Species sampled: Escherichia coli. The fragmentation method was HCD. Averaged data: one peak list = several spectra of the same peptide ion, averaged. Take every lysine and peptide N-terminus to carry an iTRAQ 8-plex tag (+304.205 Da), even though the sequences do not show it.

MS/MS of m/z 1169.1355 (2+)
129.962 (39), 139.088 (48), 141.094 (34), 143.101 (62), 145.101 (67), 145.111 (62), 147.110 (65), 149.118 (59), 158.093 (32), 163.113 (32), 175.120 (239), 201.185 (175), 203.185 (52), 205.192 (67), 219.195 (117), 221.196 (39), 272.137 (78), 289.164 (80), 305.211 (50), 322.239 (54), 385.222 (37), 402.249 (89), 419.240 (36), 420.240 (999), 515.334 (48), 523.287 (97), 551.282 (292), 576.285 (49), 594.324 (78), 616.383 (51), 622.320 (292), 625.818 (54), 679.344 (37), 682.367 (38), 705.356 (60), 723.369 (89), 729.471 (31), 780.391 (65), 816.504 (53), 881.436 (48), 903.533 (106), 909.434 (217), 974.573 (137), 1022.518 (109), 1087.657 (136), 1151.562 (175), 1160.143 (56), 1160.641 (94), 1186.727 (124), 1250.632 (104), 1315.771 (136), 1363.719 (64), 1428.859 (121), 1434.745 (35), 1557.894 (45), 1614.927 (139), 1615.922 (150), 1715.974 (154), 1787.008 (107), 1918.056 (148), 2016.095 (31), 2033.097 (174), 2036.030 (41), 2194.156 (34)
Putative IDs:
1. DMATGEIEVLASSLTIINR - high, 99%
Mods: only the fixed ones; Elemental formula: C93[13C]7H173N26[15N]O34S; Calculated monoisotopic mass: 2336.2564 Da; Matched intensity: 78%; Bond coverage: 18 of 18; Residues whose order the peaks leave open: none
Marked peaks: 175.120 [y1 +R], 289.164 [y2 +N], 402.249 [y3 +I], 515.334 [y4 +I], 616.383 [y5 +T], 729.471 [y6 +L], 816.504 [y7 +S], 903.533 [y8 +S], 974.573 [y9 +A], 1087.657 [y10 +L], 1186.727 [y11 +V], 1315.771 [y12 +E], 1428.859 [y13 +I], 1557.894 [y14 +E], 1614.927 [y15 +G], 1715.974 [y16 +T], 1787.008 [y17 +A], 1918.056 [y18 +M], 420.240 [b1 +D], 551.282 [b2 +M], 622.320 [b3 +A], 723.369 [b4 +T], 780.391 [b5 +G], 909.434 [b6 +E], 1022.518 [b7 +I], 1151.562 [b8 +E], 1250.632 [b9 +V], 1363.719 [b10 +L], 1434.745 [b11 +A], 158.093 [y1-NH3], 272.137 [y2-NH3], 385.222 [y3-NH3], 705.356 [b4-H2O], 523.287 [a2], 594.324 [a3], 881.436 [a6], 1160.143 [precursor-H2O(2+)], 1160.641 [precursor-NH3(2+)], 305.211 [cleaved tag], 1615.922 [y15 M+1]